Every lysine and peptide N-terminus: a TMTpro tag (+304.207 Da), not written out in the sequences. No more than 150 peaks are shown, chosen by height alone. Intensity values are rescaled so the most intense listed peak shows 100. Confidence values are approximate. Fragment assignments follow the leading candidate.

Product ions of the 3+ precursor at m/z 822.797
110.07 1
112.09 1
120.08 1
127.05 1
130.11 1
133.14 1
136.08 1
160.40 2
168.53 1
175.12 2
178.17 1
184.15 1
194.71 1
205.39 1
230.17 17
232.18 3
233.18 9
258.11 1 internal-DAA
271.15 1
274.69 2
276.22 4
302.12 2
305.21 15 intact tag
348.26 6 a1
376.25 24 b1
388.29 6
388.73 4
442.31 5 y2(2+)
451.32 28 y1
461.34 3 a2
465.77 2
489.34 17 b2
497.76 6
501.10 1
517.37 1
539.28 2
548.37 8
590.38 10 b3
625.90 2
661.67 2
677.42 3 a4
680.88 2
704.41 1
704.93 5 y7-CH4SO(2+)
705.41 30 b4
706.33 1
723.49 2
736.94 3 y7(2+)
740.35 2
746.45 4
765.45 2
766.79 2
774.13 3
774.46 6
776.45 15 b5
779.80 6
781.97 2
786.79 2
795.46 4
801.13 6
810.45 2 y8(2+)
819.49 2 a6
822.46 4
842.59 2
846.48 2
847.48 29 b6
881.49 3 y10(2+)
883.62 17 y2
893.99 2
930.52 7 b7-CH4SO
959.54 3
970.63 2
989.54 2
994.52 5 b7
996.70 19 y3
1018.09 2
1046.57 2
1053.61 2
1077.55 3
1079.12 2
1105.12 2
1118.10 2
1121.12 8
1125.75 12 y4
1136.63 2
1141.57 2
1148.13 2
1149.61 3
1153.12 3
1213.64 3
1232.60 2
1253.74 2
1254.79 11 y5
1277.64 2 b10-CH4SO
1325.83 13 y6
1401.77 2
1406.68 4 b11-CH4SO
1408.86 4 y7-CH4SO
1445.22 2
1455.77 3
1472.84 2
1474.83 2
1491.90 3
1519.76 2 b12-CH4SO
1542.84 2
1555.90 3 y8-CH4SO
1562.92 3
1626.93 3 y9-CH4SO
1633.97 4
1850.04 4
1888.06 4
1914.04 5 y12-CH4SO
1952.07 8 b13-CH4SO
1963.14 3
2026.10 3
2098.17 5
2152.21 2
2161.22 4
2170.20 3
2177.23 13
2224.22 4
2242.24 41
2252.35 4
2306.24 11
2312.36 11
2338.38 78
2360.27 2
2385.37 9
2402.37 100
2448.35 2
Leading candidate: AITDAAM(ox)M(ox)AEELKK
Confidence in the match: almost certain
Theoretical neutral mass: 2465.3691 Da
Bond coverage: 13 of 13
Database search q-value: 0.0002
Precursor neutral mass: 2465.369 Da

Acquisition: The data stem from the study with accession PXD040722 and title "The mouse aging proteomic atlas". The sample material stems from Mus musculus. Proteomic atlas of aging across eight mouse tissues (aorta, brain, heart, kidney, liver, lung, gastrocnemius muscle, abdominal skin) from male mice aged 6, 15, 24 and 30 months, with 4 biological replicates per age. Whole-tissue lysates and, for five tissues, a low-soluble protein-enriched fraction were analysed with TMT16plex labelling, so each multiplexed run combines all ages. Conditions of this sample: strain: C57BL/6J; genotype: wild type; mixed in run: ages 6, 15, 24 and 30 months. Cleaved with trypsin. Data acquired on Orbitrap Fusion Lumos.